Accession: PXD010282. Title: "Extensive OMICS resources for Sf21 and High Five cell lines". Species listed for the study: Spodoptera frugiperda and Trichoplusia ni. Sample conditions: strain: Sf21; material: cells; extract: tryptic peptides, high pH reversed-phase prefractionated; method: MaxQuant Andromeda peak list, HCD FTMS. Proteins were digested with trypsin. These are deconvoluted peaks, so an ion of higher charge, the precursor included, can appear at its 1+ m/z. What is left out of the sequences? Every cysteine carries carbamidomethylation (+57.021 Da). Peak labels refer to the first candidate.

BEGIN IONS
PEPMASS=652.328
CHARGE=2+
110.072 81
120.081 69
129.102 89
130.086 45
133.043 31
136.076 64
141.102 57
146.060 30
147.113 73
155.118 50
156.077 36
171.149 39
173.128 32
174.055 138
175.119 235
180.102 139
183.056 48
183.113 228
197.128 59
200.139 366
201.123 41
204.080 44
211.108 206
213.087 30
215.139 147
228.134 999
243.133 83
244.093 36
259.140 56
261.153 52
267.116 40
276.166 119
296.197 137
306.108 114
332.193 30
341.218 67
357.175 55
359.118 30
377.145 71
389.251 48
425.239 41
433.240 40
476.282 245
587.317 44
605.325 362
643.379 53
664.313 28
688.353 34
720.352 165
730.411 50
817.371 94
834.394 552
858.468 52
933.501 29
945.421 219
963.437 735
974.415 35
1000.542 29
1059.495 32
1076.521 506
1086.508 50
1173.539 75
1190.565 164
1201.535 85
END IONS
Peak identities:
ion	m/z
y1	175.119
y2	276.166
y3	389.251
y4	476.282
y5	605.325
y6	720.352
y7	834.394
y8	963.437
y9	1076.521
y10	1190.565
b2	228.134
b3	341.218
y2-NH3	259.140
y5-H2O	587.317
y7-NH3	817.371
y8-H2O	945.421
y9-NH3	1059.495
y10-NH3	1173.539
b2-NH3	211.108
a2	200.139
internal-SI-CO	173.128
internal-SI-H2O	183.113
internal-IT-H2O	197.128
internal-SI	201.123
internal-IT	215.139
internal-IE	243.133
internal-EN	244.093
internal-NIE	357.175
internal-END	359.118
Candidates, best first:
- INIENDESITR (confidence 99%)
Mods: none | Formula: C53H90N16O22 | Calculated monoisotopic mass: 1302.6416 Da | Matched intensity: 75% | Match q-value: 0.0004 | Neutral mass: 1302.641 Da | Stretches of unproven order: none